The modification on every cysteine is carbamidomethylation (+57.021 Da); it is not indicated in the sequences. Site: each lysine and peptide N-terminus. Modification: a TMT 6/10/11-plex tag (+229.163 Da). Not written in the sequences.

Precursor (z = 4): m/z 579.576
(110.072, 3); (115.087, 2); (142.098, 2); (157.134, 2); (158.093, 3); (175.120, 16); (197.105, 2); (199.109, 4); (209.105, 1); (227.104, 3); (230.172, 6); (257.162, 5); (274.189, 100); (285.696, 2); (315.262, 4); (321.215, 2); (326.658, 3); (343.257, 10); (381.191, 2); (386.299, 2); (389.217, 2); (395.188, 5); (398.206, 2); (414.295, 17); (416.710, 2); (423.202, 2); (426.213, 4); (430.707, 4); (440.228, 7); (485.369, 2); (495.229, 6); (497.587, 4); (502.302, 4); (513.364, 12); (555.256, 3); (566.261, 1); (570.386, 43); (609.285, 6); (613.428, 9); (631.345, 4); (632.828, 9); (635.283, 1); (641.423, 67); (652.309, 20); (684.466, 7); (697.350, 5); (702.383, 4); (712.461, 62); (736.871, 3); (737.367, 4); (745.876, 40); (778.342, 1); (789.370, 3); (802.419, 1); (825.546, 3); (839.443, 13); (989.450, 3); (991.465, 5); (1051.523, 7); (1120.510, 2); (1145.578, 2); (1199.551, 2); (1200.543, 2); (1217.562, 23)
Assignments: y1 +R = 175.120; y2 +V = 274.189; y3 +D = 389.217; y4 +I = 502.302; y5 +E = 631.345; y6 +A = 702.383; y7 +H = 839.443; y9 +PD = 1051.523; y11++ +GR = 632.828; y12++ +E = 697.350; y13++ +P = 745.876; y13+++ = 497.587; y14++ +I = 802.419; b1 +I = 343.257; b2 +A = 414.295; b3 +V = 513.364; b4 +G = 570.386; b5 +A = 641.423; b6 +A = 712.461; b7 +I = 825.546; y1-NH3 = 158.093; y2-NH3 = 257.162; y13-H2O++ = 736.871; y13-NH3++ = 737.367; a1 = 315.262; a2 = 386.299; a3 = 485.369; a5 = 613.428; a6 = 684.466; PE-CO internal = 199.109; HA internal = 209.105; PE internal = 227.104; GRPD internal = 426.213; PEGR internal = 440.228; PEGRPD internal = 652.309; imm(H) = 110.072; whole tag = 230.172
Putative IDs: {"IAVGAAIPEGRPDHAEIDVR": "99%"}
Modified residues: only the fixed ones | Elemental formula: C98[13C]4H168N29[15N]O31 | Calculated mass: 2314.2596 Da | Protein's organism: Desulfitobacterium hafniense

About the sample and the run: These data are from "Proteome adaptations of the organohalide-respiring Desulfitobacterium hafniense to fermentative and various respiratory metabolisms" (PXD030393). The sample was sourced from Desulfitobacterium hafniense DCB-2. The sample was digested using trypsin. Instrument = Orbitrap Fusion Lumos; fragmentation = HCD.